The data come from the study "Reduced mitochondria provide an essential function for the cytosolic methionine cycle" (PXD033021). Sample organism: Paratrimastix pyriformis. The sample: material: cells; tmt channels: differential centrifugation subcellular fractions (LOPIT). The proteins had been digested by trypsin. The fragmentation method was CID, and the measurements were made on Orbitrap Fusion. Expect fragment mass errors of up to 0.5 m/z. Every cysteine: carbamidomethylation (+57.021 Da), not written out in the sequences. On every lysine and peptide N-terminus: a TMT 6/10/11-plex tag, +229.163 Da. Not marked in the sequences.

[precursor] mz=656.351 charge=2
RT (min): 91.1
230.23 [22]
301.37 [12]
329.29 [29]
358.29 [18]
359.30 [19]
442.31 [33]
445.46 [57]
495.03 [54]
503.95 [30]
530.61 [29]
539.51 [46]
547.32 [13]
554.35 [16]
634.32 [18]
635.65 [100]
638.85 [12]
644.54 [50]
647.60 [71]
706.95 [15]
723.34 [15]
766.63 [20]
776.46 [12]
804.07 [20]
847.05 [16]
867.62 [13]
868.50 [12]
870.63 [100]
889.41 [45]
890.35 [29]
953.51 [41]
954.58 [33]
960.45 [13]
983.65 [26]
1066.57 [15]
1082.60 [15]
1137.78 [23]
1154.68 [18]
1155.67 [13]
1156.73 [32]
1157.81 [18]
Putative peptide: QSFMTELAR
Confidence: 99%
PTMs: only the fixed ones | Elemental formula: C54[13C]4H95N14[15N]O17S | Calculated mass: 1310.6856 Da | Explained intensity: 26% | Bond coverage: 6 of 8 | Order not fixed by the main ion series: F3-M4, T5-E6
Annotation: 359.30 = y3 | 867.62 = y7 | 954.58 = y8 | 358.29 = b1 | 445.46 = b2 | 723.34 = b4 | 953.51 = b6 | 1066.57 = b7 | 1137.78 = b8 | 647.60 = precursor-H2O++